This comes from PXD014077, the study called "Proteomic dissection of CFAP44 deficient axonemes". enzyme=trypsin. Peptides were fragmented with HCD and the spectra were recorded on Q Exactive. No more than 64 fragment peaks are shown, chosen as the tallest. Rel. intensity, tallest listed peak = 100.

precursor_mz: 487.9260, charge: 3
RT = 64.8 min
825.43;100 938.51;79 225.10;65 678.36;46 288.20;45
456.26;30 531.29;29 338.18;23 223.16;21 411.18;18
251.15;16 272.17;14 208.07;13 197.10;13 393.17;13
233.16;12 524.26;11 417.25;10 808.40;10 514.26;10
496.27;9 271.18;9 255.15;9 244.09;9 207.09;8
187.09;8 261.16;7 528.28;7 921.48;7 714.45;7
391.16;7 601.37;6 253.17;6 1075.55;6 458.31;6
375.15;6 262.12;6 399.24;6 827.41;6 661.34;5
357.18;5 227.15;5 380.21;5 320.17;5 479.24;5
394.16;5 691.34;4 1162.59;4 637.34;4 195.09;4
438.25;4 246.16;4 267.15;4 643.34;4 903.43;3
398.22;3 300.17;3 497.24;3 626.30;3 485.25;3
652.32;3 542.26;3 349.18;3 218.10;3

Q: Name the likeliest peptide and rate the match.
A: {"LWSHLFFNELR": 0.99}

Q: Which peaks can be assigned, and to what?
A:
m/z 288.20: y2
m/z 417.25: y3
m/z 531.29: y4
m/z 678.36: y5
m/z 825.43: y6
m/z 938.51: y7
m/z 1162.59: y9
m/z 300.17: b2
m/z 524.26: b4
m/z 637.34: b5
m/z 271.18: y2-NH3
m/z 399.24: y3-H2O
m/z 514.26: y4-NH3
m/z 661.34: y5-NH3
m/z 808.40: y6-NH3
m/z 921.48: y7-NH3
m/z 272.17: a2
m/z 496.27: a4
m/z 197.10: int SH-CO
m/z 207.09: int SH-H2O
m/z 223.16: int HL-CO
m/z 225.10: int SH
m/z 233.16: int LF-CO
m/z 244.09: int NE
m/z 251.15: int HL
m/z 261.16: int LF
m/z 262.12: int FN
m/z 320.17: int SHL-H2O
m/z 338.18: int SHL
m/z 357.18: int NEL
m/z 391.16: int FNE
m/z 393.17: int WSH-H2O
m/z 398.22: int HLF
m/z 411.18: int WSH
m/z 485.25: int SHLF

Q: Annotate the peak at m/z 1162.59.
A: m/z 1162.59 corresponds to y9, i.e. the last 9 residues (SHLFFNELR), charge 1+.

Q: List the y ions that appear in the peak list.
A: y2, y3, y4, y5, y6, y7 and y9.